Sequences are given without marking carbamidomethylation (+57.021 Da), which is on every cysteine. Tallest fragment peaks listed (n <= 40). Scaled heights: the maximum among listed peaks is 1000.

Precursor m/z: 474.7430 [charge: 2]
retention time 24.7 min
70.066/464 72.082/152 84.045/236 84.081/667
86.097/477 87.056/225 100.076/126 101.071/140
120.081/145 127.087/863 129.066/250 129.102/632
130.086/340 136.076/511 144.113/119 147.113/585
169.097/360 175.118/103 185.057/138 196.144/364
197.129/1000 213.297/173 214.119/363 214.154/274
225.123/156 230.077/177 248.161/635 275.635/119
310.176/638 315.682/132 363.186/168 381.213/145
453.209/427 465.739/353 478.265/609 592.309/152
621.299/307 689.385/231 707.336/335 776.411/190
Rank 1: QIDNPAYK
Estimated confidence: confident, 99%
Intensity explained: 61%
Bonds covered: 6 of 7
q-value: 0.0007
Protein match: Calreticulin (DPMN_030533, A0A9D4RI67)
Species: Dreissena polymorpha
Measured neutral mass: 947.471 Da
Order not shown by the fragments: Q1-I2
Assignments:
| m/z | ion |
|---|---|
| 70.066 | immonium P |
| 84.045 | immonium Q-17 |
| 84.081 | immonium K-17 |
| 86.097 | immonium L/I |
| 87.056 | immonium N |
| 101.071 | a1 |
| 129.102 | y1-18 |
| 130.086 | y1-17 |
| 136.076 | immonium Y |
| 147.113 | y1 |
| 169.097 | internal PA |
| 214.154 | a2 |
| 225.123 | b2-17 |
| 230.077 | internal DN |
| 310.176 | y2 |
| 381.213 | y3 |
| 453.209 | b4-18 |
| 465.739 | prec-18^2+ |
| 478.265 | y4 |
| 592.309 | y5 |
| 621.299 | b6-18 |
| 707.336 | y6 |

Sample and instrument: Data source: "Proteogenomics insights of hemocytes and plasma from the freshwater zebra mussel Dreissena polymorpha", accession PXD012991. Sample organism: Dreissena polymorpha. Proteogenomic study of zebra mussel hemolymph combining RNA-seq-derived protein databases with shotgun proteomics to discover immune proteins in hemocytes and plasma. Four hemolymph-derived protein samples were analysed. The protein sample was treated with trypsin for digestion. Mass spectrometer used: Q Exactive.